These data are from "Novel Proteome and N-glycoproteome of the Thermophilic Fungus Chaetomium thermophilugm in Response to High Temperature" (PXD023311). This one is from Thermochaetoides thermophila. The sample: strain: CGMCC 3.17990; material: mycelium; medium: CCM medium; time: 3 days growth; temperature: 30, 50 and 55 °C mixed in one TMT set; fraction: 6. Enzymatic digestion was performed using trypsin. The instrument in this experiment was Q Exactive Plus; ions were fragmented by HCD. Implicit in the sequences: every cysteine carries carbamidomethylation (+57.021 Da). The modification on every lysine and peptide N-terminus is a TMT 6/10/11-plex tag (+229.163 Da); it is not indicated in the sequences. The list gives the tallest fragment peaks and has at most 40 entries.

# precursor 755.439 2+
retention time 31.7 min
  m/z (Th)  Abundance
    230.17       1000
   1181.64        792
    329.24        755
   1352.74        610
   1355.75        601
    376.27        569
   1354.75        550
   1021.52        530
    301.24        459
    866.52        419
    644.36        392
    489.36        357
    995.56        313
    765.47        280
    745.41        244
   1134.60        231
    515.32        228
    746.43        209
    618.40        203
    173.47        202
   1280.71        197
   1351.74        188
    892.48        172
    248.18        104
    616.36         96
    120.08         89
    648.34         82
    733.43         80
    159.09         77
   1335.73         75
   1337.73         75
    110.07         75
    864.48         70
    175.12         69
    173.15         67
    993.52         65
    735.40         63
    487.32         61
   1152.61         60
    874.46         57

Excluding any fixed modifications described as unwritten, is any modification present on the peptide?
No reportable modification.

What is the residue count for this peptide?
Peptide length = 8 residues.

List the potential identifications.
VWETFEIK (confident)

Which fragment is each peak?
imm(F)	120.08
imm(W)	159.09
tag ion	230.17
a1	301.24
b1	329.24
y1	376.27
a2	487.32
y2	489.36
b2	515.32
a3	616.36
y3	618.40
b3	644.36
b4	745.41
precursor-18^2	746.43
y4	765.47
a5	864.48
y5	866.52
b5-18	874.46
b5	892.48
a6	993.52
y6	995.56
b6	1021.52
b7	1134.60
y7	1181.64

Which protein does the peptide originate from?
Uncharacterized protein (CTHT_0017570, G0S2K7, Chaetomium thermophilum), residues 201 to 208.

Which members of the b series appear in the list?
b1, b2, b3, b4, b5, b6 and b7.